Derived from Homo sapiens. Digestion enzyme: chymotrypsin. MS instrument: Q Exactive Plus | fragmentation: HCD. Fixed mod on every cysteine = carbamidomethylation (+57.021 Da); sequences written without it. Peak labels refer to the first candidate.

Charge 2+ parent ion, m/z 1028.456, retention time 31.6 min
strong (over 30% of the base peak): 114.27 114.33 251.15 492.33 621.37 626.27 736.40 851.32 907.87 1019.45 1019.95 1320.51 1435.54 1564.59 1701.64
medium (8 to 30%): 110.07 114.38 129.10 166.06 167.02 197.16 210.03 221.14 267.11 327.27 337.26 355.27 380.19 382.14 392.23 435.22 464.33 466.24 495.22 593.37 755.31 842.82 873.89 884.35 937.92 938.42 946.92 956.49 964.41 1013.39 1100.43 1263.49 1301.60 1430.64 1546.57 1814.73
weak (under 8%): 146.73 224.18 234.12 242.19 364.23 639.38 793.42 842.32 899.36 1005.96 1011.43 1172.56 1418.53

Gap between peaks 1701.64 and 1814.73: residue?
The gap is 113.09, which matches leucine or isoleucine (L/I), residue mass 113.08.

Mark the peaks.
y3 +RQY	466.24
y4 +C	626.27
y5 +E	755.31
y6 +E	884.35
y7 +E	1013.39
y8 +S	1100.43
y9 +Y	1263.49
y10 +G	1320.51
y11 +D	1435.54
y12 +E	1564.59
y13 +H	1701.64
y13²⁺	851.32
y14 +I	1814.73
y14²⁺	907.87
y15²⁺ +I	964.41
b2 +KI	242.19
b3 +I	355.27
b4 +H	492.33
b5 +E	621.37
b6 +D	736.40
b7 +G	793.42
b8 +Y	956.49
b10 +SE	1172.56
b11 +E	1301.60
b12 +E	1430.64
b14²⁺ +CR	873.89
b15²⁺ +Q	937.92
y11-NH3	1418.53
y12-H2O	1546.57
y13-H2O²⁺	842.32
y13-NH3²⁺	842.82
y14-NH3²⁺	899.36
b2-H2O	224.18
b3-H2O	337.26
a3	327.27
a4	464.33
a5	593.37
precursor-H2O²⁺	1019.45
precursor-NH3²⁺	1019.95
int(IH)	251.15
int(HE)	267.11
int(IIH)	364.23
int(IHE)	380.19
int(HED)	382.14
int(IHED)	495.22
imm. H	110.07
b15²⁺+i	938.42

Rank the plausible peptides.
KIIHEDGYSEEECRQY
Match probability: 0.99

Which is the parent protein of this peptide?
Guanine nucleotide-binding protein G(i) subunit alpha-2 (GNAI2, P04899), residues 54 to 69.